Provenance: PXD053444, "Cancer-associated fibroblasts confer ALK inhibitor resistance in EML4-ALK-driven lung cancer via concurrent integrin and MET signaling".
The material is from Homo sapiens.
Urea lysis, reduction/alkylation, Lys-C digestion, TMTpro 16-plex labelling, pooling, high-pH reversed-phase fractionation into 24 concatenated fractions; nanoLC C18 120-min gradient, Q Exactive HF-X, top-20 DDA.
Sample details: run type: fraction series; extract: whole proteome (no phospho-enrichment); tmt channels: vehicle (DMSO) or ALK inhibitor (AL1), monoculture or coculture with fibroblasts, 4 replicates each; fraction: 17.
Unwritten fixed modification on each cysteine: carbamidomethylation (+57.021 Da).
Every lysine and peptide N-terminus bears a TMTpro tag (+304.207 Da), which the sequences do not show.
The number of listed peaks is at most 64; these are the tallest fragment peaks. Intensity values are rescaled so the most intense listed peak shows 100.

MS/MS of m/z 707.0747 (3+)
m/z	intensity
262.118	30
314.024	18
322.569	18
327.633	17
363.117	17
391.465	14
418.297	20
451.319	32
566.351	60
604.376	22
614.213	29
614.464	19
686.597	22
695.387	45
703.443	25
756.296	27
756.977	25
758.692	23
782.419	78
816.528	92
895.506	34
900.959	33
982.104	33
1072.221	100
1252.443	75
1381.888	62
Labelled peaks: 451.319 y1, 566.351 y2, 695.387 y3, 782.419 y4, 895.506 y5, 418.297 b1, 604.376 b2, 703.443 b3, 816.528 b4, 262.118 FN internal
Leading candidate: IWVIFNFLSEDK
P(correct): 99%
PTMs: only the fixed ones | Calculated monoisotopic mass: 2118.2011 Da | Mass error: +0.6 ppm | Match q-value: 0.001 | Species: Homo sapiens | Order not shown by the fragments: F5-F7